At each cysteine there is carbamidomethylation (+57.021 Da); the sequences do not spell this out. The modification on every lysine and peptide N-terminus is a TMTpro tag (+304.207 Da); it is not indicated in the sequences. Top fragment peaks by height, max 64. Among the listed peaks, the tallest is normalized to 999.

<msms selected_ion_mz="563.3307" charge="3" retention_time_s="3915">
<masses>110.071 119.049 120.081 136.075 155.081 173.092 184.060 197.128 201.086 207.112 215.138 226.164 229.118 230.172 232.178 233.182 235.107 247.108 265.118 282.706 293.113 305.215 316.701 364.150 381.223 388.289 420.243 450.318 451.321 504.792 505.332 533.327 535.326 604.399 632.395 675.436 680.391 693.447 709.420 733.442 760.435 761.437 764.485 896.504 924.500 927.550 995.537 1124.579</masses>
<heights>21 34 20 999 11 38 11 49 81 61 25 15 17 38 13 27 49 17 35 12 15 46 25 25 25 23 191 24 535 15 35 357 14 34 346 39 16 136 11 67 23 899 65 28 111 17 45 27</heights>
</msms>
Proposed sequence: DIVEYAELK [99%]
PTMs: only the fixed ones; Elemental formula: C65[13C]14H128N12[15N]4O23; Calculated monoisotopic mass: 1686.9689 Da; Precursor error: +0.8 ppm; Cleavages seen: 8 of 8; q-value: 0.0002; Organism: Homo sapiens; Precursor neutral mass: 1686.970 Da
Explained peaks:
136.075,immonium Y
761.437,b4
451.321,y1
533.327,b2
632.395,b3
420.243,b1
693.447,y3
924.500,b5
201.086,internal-AE
733.442,a4
764.485,y4
207.112,internal-YA-CO
235.107,internal-YA
305.215,whole tag
995.537,b6
675.436,y3-H2O
173.092,internal-AE-CO
265.118,internal-EY-CO
505.332,a2
604.399,a3
896.504,a5
1124.579,b7
364.150,internal-EYA
229.118,internal-VE
927.550,y5
226.164,y1^2
293.113,internal-EY
282.706,y2^2

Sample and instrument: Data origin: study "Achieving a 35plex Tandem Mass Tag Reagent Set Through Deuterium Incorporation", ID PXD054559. organism=Homo sapiens. The study extends TMTpro isobaric tagging to a 35-plex set by adding deuterium-containing reporter variants, normalising non-deuterated and deuterated channels as separate sub-plexes joined by a bridge channel. The approach was applied to compare protein expression between human cell lines and to a cysteine chemoproteomics experiment for compounds binding Pin1 cysteine-113. The sample: material: cells. Digestion protease: trypsin. MS2 fragmentation method: HCD.